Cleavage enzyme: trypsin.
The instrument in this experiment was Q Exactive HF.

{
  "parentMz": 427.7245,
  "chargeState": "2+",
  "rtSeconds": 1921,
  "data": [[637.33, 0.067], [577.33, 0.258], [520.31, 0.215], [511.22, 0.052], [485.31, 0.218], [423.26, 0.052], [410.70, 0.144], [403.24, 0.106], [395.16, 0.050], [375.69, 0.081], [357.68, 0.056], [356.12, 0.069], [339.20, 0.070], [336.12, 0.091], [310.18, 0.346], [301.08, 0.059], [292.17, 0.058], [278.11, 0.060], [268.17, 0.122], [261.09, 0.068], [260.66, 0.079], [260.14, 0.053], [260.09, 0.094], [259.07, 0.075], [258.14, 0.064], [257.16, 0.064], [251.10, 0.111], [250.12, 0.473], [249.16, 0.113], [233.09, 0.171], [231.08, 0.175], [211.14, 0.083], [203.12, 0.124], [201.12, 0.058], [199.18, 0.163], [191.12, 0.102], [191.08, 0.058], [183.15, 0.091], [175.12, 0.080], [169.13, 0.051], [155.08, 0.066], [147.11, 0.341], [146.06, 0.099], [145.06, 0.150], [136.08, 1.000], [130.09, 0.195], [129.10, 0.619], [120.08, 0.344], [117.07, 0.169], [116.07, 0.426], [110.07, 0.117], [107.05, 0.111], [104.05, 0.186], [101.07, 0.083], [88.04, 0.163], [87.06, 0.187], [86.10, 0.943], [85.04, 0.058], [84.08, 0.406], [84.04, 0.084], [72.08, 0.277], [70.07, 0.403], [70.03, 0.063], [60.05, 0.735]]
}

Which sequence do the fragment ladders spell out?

Precursor m/z = 427.7245, charge = 2+, neutral mass = 853.434 Da.

For the y series, read from the C-terminus and start from water plus a proton (19.018):
y1 147.11: +128.09 = K
y2 310.18: +163.07 = Y
y3 423.26: +113.08 = L/I
y4 520.31: +97.05 = P
y5 577.33: +57.02 = G
Subtract the last y ion from the whole peptide (MH+): 277.11 = tentatively N + Y, order unknown

These steps get as far as [277.11 Da]GPLYK, leaving the gaps open. L stands for leucine or isoleucine, which have the same mass.

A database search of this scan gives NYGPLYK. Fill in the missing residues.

- NY: calculated 277.106, observed 277.11
The peptide's calculated mass is 853.433 Da.

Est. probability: 98%
Peaks accounted for:
136.08: imm. Y
86.10: imm. L/I
129.10: y1-H2O
250.12: a2
84.08: imm. K-NH3
70.07: imm. P
310.18: y2
147.11: y1
577.33: y5
520.31: y4
130.09: y1-NH3
87.06: a1
268.17: internal GPL
260.66: y4++
261.09: b2-NH3
278.11: b2
292.17: y2-H2O
423.26: y3